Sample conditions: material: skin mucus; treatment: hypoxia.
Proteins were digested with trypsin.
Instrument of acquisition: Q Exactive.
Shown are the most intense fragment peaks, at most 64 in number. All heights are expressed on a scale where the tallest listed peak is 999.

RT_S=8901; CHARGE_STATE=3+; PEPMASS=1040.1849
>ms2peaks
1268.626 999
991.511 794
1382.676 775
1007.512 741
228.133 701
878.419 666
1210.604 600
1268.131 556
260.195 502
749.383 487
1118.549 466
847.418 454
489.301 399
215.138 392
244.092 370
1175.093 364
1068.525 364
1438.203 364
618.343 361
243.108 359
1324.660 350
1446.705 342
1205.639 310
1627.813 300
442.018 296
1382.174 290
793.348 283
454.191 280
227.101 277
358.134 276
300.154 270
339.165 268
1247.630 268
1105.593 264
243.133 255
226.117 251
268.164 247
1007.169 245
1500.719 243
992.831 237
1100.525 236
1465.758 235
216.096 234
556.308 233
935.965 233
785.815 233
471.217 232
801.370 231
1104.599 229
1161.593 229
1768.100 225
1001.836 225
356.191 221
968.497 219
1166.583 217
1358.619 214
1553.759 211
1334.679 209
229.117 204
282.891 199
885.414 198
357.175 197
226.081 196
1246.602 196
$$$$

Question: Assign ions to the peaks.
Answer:
y2	260.195
y4	489.301
y5	618.343
y6	749.383
y7	878.419
y8	991.511
y9	1104.599
y10	1205.639
y11	1334.679
y19^2	1118.549
y20^2	1175.093
y21^2	1210.604
y22^2	1268.131
y23^2	1324.660
y24^2	1382.174
b2	228.133
b3	356.191
b4	471.217
b3-NH3	339.165
b4-NH3	454.191
LDA internal	300.154
QDL internal	357.175
NQD internal	358.134
y9+i	1105.593
y22^2+i	1268.626
y24^2+i	1382.676

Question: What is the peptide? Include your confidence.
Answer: LNQDLDALTAERDDLTETLLEMETQLK, probability 99%

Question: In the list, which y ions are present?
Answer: y2, y4, y5, y6, y7, y8, y9, y10, y11, y19, y20, y21, y22, y23 and y24.

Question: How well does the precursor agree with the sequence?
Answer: We calculate m/z 1040.1869, so the error is -1.9 ppm.

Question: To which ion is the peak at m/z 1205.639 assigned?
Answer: You are looking at y10 at m/z 1205.639, which corresponds to the last 10 residues (TLLEMETQLK), charge 1+.

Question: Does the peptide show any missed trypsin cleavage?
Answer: No cut occurred after R12, so the count is 1.